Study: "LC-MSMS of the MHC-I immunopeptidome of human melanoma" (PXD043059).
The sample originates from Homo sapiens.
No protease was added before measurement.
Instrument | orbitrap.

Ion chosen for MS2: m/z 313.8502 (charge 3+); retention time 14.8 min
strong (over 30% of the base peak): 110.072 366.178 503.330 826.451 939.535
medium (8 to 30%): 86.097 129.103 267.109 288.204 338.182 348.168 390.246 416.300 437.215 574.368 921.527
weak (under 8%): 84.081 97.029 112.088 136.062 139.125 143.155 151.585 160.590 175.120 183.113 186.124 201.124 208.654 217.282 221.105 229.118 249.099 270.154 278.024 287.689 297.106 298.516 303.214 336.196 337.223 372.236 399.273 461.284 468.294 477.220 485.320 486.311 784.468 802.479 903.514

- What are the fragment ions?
  y2 +RI	288.204
y3 +K	416.300
y3(2+)	208.654
y4 +S	503.330
y5 +A	574.368
y5(2+)	287.689
y6(2+) +V	337.223
y7 +E	802.479
b2 +HE	267.109
b3 +V	366.178
b4 +A	437.215
y3-NH3	399.273
y4-H2O	485.320
y7-H2O	784.468
b2-H2O	249.099
b3-H2O	348.168
a3	338.182
parent	939.535
int. EV-CO	201.124
int. EV	229.118
int. SKR	372.236
imm K-NH3	84.081
imm L/I	86.097
imm H	110.072
imm R-NH3	112.088

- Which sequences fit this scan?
  HEVASKRI (confidence 99%)

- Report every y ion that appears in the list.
  y2, y3, y4, y5, y6 and y7.

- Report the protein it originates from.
  Dedicator of cytokinesis protein 5 (DOCK5, Q9H7D0), residues 187 to 194.

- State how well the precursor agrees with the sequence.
  Error in ppm: -1.1 (calculated m/z 313.8505).